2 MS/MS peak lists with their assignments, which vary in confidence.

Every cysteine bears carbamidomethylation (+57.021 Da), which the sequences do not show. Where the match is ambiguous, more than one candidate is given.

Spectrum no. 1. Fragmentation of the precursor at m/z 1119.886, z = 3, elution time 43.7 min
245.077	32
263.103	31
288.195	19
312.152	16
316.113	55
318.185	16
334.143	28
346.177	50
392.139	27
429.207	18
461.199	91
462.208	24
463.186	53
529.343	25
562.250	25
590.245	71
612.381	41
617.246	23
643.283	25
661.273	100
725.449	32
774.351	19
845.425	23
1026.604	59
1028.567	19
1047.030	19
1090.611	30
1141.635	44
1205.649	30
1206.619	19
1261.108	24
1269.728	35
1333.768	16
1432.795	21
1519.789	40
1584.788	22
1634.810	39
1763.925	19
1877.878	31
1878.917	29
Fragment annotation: 529.34 [y4], 1090.61 [y9], 1205.65 [y10 +D], 1333.77 [y11 +K], 346.18 [b3 +[Delta:H(2)C(2)]-TAF], 461.20 [b4 +D], 590.25 [b5 +E], 661.27 [b6 +A], 774.35 [b7 +I], 612.38 [y5-CH4SO], 643.28 [b6-H2O], 318.19 [a3], 562.25 [a5], 316.11 [int. DEA]
Best hit: [Delta:H(2)C(2)]-TAFDEAIAELDTLNEDSYKDSTLIM[Oxidation]QLLR
Posterior probability: 40%

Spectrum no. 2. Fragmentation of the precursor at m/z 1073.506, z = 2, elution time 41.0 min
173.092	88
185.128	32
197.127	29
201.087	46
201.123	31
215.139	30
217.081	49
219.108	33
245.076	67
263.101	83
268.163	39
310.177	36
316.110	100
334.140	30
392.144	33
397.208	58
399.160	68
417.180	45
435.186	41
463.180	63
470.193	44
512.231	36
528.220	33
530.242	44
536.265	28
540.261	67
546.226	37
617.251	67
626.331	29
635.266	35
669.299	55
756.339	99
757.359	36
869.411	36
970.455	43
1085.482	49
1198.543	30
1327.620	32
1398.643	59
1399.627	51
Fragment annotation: 310.18 [y2 +YK], 397.21 [y3 +S], 540.26 [y4 +E[Methyl]], 669.30 [y5 +E], 756.34 [y6 +S], 869.41 [y7 +L], 970.46 [y8 +T], 1085.48 [y9 +D], 1327.62 [y11 +EL], 1398.64 [y12 +A], 173.09 [b2 +TA], 435.19 [b4 +FD], 635.27 [b6 +EA], 417.18 [b4-H2O], 546.23 [b5-H2O], 617.25 [b6-H2O], 185.13 [int. AI], 197.13 [int. TL-H2O], 201.09 [int. EA], 201.12 [int. LS], 215.14 [int. TL], 217.08 [int. DT], 245.08 [int. DE], 263.10 [int. FD], 316.11 [int. DEA], 334.14 [int. AFD], 392.14 [int. FDE], 463.18 [int. AFDE]
Best hit: TAFDEAIAELDTLSEE[Methyl]SYK
Posterior probability: 85%
Not ruled out: TAFDEAIAELDTLSE[Methyl]ESYK (prob. 5%)
The peaks do not settle the modification site.
Mods: methylation on E16
Source protein: 14-3-3 protein zeta/delta (Ywhaz, P63101)
Protein's organism: Mus musculus

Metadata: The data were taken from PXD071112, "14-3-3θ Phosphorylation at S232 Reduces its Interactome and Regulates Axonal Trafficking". The specimen is from Mus musculus. Sample conditions: material: cerebral cortex; genotype: 14-3-3θ S232D knock-in; sex: male; time: 3 months of age; extract: anti-14-3-3θ immunoprecipitation. Peptides were generated by digestion with trypsin. Setup: LTQ Orbitrap Velos, HCD.